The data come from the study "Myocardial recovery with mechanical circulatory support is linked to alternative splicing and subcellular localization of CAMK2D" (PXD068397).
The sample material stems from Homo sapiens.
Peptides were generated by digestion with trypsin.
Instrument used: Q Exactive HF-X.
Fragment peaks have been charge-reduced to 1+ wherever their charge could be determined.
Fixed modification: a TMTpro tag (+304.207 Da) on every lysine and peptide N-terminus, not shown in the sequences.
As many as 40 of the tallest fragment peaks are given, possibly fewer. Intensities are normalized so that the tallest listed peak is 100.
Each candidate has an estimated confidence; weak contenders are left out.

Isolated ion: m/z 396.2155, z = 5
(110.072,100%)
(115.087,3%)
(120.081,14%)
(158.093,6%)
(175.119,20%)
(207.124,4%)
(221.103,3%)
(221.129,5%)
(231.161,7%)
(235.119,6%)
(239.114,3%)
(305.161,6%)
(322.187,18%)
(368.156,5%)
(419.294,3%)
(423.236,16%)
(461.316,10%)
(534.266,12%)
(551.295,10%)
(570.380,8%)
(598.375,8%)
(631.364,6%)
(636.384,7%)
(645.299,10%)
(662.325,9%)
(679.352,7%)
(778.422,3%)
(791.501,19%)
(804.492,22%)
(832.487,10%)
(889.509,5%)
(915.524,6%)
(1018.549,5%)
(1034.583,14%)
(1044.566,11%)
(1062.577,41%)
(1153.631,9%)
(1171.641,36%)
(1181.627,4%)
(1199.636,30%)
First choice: RHPHTEHVQQTFR
Match probability: 99%
Elemental formula: C80[13C]7H134N28[15N]2O23
Precursor error: -0.1 ppm
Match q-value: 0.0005
Taxon: Homo sapiens
Order not fixed by the main ion series: P3-H4, T5-E6
Labelled peaks: 175.12 (y1); 322.19 (y2); 423.24 (y3); 551.30 (y4); 679.35 (y5); 778.42 (y6); 461.32 (b1); 231.16 (b1++); 598.38 (b2); 832.49 (b4); 1062.58 (b6); 1199.64 (b7); 158.09 (y1-NH3); 305.16 (y2-NH3); 534.27 (y4-NH3); 662.33 (y5-NH3); 915.52 (b5-H2O); 1044.57 (b6-H2O); 1181.63 (b7-H2O); 570.38 (a2); 804.49 (a4); 1034.58 (a6); 1171.64 (a7); 207.12 (int HP-CO); 221.10 (int HT-H2O); 235.12 (int HP); 239.11 (int HT); 368.16 (int HTE); 110.07 (H immonium); 120.08 (F immonium)